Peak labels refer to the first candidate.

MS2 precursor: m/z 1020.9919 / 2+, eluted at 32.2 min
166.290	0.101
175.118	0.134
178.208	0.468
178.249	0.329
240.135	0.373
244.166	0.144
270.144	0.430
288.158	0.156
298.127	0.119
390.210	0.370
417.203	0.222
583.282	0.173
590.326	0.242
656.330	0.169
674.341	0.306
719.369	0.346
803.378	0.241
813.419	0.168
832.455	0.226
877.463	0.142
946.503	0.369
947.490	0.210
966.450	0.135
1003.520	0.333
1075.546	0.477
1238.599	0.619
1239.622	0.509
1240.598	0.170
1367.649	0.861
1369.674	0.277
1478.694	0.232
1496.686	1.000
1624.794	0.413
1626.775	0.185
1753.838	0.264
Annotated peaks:
* 175.118 = y1+
* 390.210 = y3+
* 590.326 = y5+
* 719.369 = y6+
* 832.455 = y7+
* 946.503 = y8+
* 1075.546 = y9+
* 1238.599 = y10+
* 1367.649 = y11+
* 1496.686 = y12+
* 1624.794 = y13+
* 1753.838 = y14+
* 288.158 = b3+
* 417.203 = b4+
* 674.341 = b6+
* 803.378 = b7+
* 966.450 = b8+
* 1478.694 = y12-H2O+
* 270.144 = b3-H2O+
* 656.330 = b6-H2O+
Hits:
* SSLEKEEYENIESISQR, 0.99
Modified residues: none
Molecular formula: C85H137N23O35
Calculated monoisotopic mass: 2039.9647 Da
Mass error: +2.2 ppm
Bonds covered: 12 of 16
Precursor neutral mass: 2039.969 Da

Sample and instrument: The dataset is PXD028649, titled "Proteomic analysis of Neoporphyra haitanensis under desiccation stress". Sample species: Pyropia haitanensis. Experimental condition: material: thalli; treatment: desiccation to 5% relative water content. The sample was digested using trypsin. The spectra come from Orbitrap Fusion Lumos, and fragmentation was by HCD.